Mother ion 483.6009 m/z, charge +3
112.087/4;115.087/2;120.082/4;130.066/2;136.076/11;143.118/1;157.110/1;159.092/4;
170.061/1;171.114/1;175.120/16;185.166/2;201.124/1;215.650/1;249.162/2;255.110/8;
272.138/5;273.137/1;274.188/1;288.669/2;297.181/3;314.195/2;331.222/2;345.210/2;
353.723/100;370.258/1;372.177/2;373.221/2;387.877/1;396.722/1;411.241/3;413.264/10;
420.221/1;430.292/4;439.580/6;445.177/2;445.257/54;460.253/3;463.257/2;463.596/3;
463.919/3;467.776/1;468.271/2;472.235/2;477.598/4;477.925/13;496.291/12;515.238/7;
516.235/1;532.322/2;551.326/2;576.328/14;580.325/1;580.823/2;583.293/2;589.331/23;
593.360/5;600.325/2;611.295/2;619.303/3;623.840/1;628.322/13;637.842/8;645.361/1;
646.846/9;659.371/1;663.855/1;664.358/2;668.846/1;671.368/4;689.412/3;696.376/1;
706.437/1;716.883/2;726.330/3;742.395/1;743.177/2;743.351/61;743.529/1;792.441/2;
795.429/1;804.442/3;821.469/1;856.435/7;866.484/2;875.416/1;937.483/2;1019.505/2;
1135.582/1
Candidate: DRWGLDLYVRR, probability 0.99
Modified residues: none
Chemical formula: C65H101N21O17
Mass error: +8.6 ppm
Species: Nitratidesulfovibrio vulgaris
Neutral mass: 1447.781 Da
Order not fixed by the main ion series: none
Ions assigned:
112.087: imm(R-NH3)
136.076: imm(Y)
143.118: internal GL-CO
157.110: y1-H2O
159.092: imm(W)
171.114: internal GL
175.120: y1
215.650: y3++
255.110: b2-NH3
272.138: b2
288.669: y4-NH3++
297.181: y4++
314.195: y2-NH3
331.222: y2
345.210: y5-NH3++
353.723: y5++
372.177: b6++
411.241: y6++
413.264: y3-NH3
430.292: y3
445.257: y10+++
467.776: y7++
477.598: precursor-H2O+++
477.925: precursor-NH3+++
496.291: y8++
515.238: b4
576.328: y4-NH3
580.325: y9-H2O++
580.823: y9-NH3++
589.331: y9++
593.360: y4
600.325: a5
611.295: b5-NH3
628.322: b5
637.842: b10++
689.412: y5-NH3
706.437: y5
726.330: b6-NH3
743.351: b6
804.442: y6-NH3
821.469: y6
856.435: b7
1019.505: b8

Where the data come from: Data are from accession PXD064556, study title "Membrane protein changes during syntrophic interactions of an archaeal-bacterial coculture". Species in the dataset: Nitratidesulfovibrio vulgaris str. Hildenborough and Methanococcus maripaludis S2. Recorded for this sample: material: whole cells; medium: CCMA medium, anaerobic, 37 °C; time: stationary phase. Enzymatic digestion was performed using trypsin. Instrument = Orbitrap Exploris 480; fragmentation = HCD.